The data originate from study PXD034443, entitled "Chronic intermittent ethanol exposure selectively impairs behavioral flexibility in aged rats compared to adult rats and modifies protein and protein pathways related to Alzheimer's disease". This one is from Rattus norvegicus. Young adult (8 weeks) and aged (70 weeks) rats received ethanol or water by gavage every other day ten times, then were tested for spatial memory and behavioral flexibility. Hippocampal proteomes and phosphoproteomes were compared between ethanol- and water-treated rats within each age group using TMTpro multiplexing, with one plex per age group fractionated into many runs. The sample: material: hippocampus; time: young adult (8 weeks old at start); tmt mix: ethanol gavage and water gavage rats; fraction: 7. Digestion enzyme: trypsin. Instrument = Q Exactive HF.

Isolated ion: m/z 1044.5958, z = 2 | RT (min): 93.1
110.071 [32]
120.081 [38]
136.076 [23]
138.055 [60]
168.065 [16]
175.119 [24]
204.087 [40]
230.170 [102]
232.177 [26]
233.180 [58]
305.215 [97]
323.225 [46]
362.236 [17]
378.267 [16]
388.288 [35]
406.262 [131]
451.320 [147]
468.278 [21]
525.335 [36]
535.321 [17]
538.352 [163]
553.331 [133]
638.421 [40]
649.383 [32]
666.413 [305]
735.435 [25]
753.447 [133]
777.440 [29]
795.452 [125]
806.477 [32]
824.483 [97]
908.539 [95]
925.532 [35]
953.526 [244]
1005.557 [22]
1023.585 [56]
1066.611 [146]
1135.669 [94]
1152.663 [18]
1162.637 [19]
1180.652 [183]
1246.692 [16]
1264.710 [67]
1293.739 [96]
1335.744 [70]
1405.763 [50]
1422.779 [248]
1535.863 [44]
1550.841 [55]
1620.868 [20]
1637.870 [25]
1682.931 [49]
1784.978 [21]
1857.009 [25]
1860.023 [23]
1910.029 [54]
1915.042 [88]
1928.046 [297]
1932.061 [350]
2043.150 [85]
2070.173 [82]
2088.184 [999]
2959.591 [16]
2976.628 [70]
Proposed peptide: [+304.2071]-TFLSAELNLEQSK[+304.2071] (prob. 0.99)
Modified residues: a TMTpro tag on the N-terminus and a TMTpro tag on K13; Elemental formula: C81[13C]14H156N18[15N]4O29; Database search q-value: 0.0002; Protein's organism: Rattus norvegicus
Peak annotations: {"precursor": 2088.184, "b(3)": 666.413, "b(10)": 1422.779, "b(6)": 953.526, "b(8)": 1180.652, "y(2)": 538.352, "y(1)": 451.320, "b(7)": 1066.611, "b(4)": 753.447, "b(2)": 553.331, "b(1)": 406.262, "y(4)": 795.452, "cleaved tag": 305.215, "b(5)": 824.483, "b(9)": 1293.739, "y(5)": 908.539, "y(7)": 1135.669, "y(9)": 1335.744, "y(8)": 1264.710, "b(11)": 1550.841, "b(10)-NH3": 1405.763, "y(12)": 1682.931, "y(11)": 1535.863, "a(3)": 638.421, "imm(F)": 120.081, "a(2)": 525.335, "a(6)": 925.532, "y(3)-NH3": 649.383, "b(5)-H2O": 806.477, "y(4)-H2O": 777.440, "b(12)": 1637.870, "b(4)-H2O": 735.435, "y(6)-NH3": 1005.557, "b(8)-H2O": 1162.637, "a(8)": 1152.663, "b(2)-H2O": 535.321, "y(8)-H2O": 1246.692, "a(1)": 378.267}